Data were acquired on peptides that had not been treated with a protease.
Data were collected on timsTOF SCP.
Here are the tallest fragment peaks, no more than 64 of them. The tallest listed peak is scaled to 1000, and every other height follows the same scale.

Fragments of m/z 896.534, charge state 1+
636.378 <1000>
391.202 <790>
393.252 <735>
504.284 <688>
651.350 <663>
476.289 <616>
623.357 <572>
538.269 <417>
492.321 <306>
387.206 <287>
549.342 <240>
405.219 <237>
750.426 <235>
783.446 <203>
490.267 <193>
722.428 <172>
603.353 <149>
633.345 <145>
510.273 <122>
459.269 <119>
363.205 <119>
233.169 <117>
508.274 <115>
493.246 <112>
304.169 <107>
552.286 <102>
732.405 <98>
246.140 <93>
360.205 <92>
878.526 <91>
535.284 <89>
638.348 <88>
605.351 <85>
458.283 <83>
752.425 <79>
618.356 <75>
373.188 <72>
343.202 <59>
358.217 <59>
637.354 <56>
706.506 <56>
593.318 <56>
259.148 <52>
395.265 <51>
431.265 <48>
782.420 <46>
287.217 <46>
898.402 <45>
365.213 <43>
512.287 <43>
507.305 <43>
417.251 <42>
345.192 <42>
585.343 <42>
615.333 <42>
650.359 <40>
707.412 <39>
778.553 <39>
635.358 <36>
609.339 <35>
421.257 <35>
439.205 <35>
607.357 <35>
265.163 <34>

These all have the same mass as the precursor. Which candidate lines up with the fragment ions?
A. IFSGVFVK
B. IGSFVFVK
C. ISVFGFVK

Answer: A, IFSGVFVK.

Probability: 0.99
Fragment assignments:
mz,ion
233.169,a2
304.169,internal GVF
387.206,b4-H2O
391.202,internal FSGV
393.252,y3
405.219,b4
476.289,a5
492.321,y4
504.284,b5
549.342,y5
623.357,a6
633.345,b6-H2O
636.378,y6
651.350,b6
722.428,a7
732.405,b7-H2O
750.426,b7
783.446,y7
878.526,prec-H2O